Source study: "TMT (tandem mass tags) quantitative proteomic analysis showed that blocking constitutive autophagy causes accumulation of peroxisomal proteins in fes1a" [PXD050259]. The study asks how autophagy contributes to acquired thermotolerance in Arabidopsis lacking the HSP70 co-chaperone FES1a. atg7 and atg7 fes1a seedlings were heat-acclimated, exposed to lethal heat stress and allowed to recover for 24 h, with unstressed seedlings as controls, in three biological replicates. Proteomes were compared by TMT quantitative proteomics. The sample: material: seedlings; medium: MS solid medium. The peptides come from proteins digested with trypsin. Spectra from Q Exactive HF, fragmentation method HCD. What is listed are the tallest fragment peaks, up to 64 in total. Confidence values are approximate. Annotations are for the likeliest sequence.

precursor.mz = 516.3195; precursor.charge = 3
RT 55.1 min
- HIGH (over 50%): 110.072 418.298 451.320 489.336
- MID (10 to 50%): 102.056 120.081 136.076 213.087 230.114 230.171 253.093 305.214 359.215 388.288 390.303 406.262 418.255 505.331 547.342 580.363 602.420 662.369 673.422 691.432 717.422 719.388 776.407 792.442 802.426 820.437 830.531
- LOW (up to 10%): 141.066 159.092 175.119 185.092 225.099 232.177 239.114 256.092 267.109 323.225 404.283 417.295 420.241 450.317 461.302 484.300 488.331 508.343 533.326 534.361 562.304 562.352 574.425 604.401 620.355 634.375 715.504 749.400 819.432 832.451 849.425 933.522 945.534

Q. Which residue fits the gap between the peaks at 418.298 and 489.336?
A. Spacing 71.038 -> alanine (A), residue mass 71.037.

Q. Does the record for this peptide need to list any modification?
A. Yes, it is modified: a TMTpro tag on the N-terminus and a TMTpro tag on K8.

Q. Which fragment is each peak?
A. 102.056 immonium E | 110.072 immonium H | 225.099 internal DH-CO | 239.114 internal HE-CO | 253.093 internal DH | 267.109 internal HE | 305.214 whole tag | 359.215 y3^2 | 390.303 a1 | 418.298 b1 | 451.320 y1 | 484.300 b6^2 | 489.336 b2 | 562.352 y2-H2O | 574.425 a3 | 580.363 y2 | 602.420 b3 | 715.504 b4 | 717.422 y3 | 830.531 b5 | 832.451 y4 | 945.534 y5

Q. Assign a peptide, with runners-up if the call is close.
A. [+304.2071]-IAILDHEK[+304.2071] (confidence 99%)

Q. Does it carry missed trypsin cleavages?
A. Missed cleavages: none.

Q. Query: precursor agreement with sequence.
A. m/z calculated: 516.3198. Resulting error: -0.6 ppm.

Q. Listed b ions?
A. b1, b2, b3, b4, b5 and b6.

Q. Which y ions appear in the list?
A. y1, y2, y3, y4 and y5.